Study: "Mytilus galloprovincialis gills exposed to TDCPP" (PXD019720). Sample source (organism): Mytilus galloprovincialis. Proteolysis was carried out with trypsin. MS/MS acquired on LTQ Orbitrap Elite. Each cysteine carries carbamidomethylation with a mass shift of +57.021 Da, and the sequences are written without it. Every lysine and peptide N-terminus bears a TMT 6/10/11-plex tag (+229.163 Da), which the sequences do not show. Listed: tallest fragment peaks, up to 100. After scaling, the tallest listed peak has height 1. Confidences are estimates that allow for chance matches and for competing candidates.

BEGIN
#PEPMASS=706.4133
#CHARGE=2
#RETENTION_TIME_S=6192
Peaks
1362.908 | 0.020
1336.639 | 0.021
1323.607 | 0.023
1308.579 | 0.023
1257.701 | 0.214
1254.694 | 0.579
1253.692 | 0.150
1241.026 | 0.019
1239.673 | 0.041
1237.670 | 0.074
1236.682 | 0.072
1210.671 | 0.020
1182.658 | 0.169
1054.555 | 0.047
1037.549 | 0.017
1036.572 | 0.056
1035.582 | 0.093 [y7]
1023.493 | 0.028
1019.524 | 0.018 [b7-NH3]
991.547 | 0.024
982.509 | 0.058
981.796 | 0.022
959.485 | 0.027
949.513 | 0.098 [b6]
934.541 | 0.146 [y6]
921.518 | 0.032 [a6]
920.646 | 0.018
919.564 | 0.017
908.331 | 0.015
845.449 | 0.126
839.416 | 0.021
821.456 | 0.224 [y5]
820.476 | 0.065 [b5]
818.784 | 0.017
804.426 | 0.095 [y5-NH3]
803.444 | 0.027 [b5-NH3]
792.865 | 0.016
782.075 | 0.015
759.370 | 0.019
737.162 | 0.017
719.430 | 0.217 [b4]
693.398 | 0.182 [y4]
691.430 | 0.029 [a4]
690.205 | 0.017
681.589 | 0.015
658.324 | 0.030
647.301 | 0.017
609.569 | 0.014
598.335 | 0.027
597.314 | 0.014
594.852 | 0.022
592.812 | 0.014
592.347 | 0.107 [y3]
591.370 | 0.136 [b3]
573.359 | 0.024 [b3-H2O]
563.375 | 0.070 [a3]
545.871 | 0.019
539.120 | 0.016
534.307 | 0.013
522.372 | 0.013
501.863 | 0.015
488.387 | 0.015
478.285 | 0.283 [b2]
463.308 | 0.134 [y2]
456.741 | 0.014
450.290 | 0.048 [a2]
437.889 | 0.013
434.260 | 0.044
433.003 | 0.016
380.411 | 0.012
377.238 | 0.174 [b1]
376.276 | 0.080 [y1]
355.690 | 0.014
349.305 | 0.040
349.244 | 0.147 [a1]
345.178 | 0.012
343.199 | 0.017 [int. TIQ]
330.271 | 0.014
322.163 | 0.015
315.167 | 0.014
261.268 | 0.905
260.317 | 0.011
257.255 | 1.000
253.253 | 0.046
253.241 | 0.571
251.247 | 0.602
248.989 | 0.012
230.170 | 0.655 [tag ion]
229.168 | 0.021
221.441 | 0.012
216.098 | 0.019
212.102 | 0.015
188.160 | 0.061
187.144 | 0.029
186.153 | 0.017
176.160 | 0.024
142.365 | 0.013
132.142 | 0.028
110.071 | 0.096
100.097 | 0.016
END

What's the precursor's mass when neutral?
Mass (neutral) 1410.812 Da, computed as (m/z − 1.00728) × 2.

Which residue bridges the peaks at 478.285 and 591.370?
They sit 113.085 apart, and that matches leucine or isoleucine (L/I) (residue mass 113.084).

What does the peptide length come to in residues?
It has 8 residues.

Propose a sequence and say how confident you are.
- FTIQTESK: very high

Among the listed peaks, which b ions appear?
b1, b2, b3, b4, b5 and b6.

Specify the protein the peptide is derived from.
protein-glutamine gamma-glutamyltransferase (MGAL_10B067886, A0A8B6FD26), residues 241 to 248 (other genes whose proteins hold it: 1).

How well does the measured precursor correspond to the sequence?
Theory gives m/z 706.4135; the error is then -0.3 ppm.

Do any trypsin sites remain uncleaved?
There are none.